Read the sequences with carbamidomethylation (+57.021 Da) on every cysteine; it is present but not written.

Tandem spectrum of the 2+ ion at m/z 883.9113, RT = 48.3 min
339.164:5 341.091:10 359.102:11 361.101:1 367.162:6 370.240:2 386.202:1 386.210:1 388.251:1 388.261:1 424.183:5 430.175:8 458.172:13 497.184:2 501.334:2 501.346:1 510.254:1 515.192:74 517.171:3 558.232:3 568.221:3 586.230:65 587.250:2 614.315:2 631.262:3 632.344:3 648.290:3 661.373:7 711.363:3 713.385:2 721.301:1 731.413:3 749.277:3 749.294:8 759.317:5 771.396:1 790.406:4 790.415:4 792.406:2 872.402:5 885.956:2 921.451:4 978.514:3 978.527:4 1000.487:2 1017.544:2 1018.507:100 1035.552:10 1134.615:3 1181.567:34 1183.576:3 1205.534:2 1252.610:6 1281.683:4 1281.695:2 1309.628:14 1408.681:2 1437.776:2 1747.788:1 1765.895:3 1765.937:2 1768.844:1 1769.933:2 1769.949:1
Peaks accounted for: y3 +QIK at 388.251, y4 +L at 501.334, y5 +C at 661.373, y6 +E at 790.415, y7 +M at 921.451, y8 +P at 1018.507, y9 +Y at 1181.567, y10 +A at 1252.610, y11 +G at 1309.628, y12 +V at 1408.681, b3 +[Gln->pyro-Glu]-QSC at 359.102, b4 +V at 458.172, b5 +G at 515.192, b6 +A at 586.230, b7 +Y at 749.294, y8-H2O at 1000.487, b3-H2O at 341.091, b5-H2O at 497.184, b6-H2O at 568.221, a4 at 430.175, a6 at 558.232, a7 at 721.301, int(PMECL) at 631.262, int(PMECLQ) at 759.317
Top candidate: [Gln->pyro-Glu]-QSCVGAYPMECLQIK, probability 90%
Elemental formula: C75H119N19O24S3
Theoretical neutral mass: 1765.7837 Da
Intensity explained: 78%
Cleavages seen: 10 of 14
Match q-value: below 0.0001
Measured neutral mass: 1765.808 Da

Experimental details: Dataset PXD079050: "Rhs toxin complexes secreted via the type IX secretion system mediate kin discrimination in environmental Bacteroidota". Sample origin: Chryseobacterium nematophagum. Experimental condition: material: culture supernatant (secreted proteins); genotype: wild type; time: overnight culture; extract: TCA precipitation. Digestion of the proteins employed trypsin. These spectra were measured on timsTOF HT.